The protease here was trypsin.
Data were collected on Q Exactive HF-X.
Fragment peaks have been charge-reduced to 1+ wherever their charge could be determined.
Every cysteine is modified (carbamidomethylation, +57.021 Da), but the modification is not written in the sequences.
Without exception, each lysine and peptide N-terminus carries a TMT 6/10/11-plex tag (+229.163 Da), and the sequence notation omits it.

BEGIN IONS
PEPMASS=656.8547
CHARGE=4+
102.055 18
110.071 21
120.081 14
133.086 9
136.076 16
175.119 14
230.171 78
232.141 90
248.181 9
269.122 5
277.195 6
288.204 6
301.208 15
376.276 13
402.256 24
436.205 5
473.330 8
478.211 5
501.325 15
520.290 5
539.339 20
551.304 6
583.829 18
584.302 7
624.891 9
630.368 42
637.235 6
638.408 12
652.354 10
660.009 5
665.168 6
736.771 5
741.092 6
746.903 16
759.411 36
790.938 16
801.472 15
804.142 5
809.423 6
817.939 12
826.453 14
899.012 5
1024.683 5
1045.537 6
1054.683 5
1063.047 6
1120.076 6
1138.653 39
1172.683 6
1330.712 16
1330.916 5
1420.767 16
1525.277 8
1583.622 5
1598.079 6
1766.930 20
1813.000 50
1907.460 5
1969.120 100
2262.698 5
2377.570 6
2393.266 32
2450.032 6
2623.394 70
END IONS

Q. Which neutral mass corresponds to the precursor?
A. Applying (m/z − 1.00728) × 4 yields 2623.390 Da.

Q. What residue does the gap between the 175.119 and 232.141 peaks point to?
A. The gap amounts to 57.022; the matching residue is glycine (G) at residue mass 57.021.

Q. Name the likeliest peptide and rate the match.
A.
1) ATVEEVDAAMNARPHKVDGR [0.99]

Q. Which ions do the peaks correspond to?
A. immonium E at 102.055; immonium H at 110.071; y1 at 175.119; whole tag at 230.171; y2 at 232.141; b1 at 301.208; b2 at 402.256; a3 at 473.330; b3 at 501.325; y13(3+) at 551.304; b4 at 630.368; precursor-H2O(4+) at 652.354; y11-NH3(2+) at 746.903; b5 at 759.411; y12(2+) at 790.938; y13-NH3(2+) at 817.939; y13(2+) at 826.453; y14 at 1766.930; b18 at 2393.266

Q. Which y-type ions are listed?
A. y1, y2, y12, y13 and y14.